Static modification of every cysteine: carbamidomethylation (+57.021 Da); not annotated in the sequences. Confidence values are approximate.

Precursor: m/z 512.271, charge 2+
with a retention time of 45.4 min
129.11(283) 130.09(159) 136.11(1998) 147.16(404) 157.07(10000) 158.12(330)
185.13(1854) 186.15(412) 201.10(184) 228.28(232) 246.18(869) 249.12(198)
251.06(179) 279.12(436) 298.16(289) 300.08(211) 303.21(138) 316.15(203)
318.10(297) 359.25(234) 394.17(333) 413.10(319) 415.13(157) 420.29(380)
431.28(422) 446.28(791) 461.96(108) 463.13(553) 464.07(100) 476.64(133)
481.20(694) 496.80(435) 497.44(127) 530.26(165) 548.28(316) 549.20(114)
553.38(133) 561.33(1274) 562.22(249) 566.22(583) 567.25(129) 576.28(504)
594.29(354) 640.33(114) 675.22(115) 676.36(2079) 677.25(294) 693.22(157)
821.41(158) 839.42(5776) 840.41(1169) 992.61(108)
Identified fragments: 129.11 y1-H2O; 136.11 imm Y; 147.16 y1; 157.07 a2; 185.13 b2; 246.18 y2; 359.25 y3; 420.29 y7++; 446.28 y4; 463.13 b4; 464.07 b4 isotope; 561.33 y5; 562.22 y5 isotope; 676.36 y6; 677.25 y6 isotope; 839.42 y7; 840.41 y7 isotope
Ranked matches:
1) AIYDDSIVK - near certain
Modifications: none | Chemical formula: C46H74N10O16 | Monoisotopic mass: 1022.5284 Da | Cleavages seen: 7 of 8 | Protein match: Large ribosomal subunit protein uL5 (rplE, A0ABU5LV95) | Residues: 10-18 | Observed mass: 1022.527 Da

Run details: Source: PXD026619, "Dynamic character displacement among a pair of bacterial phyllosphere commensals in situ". Species in the dataset: Rhizobium sp. Leaf68 and Sphingomonas sp. Leaf257. Two leaf commensal bacteria, Sphingomonas Leaf257 and Rhizobium Leaf68, were recovered from Arabidopsis phyllosphere after mono- or co-colonization and their proteomes compared. Growth on agar served as a reference to in planta conditions. The aim was to test whether co-occurrence shifts proteome allocation. Protein cleavage by trypsin. Instrument: Orbitrap Fusion, HCD. Fragment tolerance: 0.5 m/z.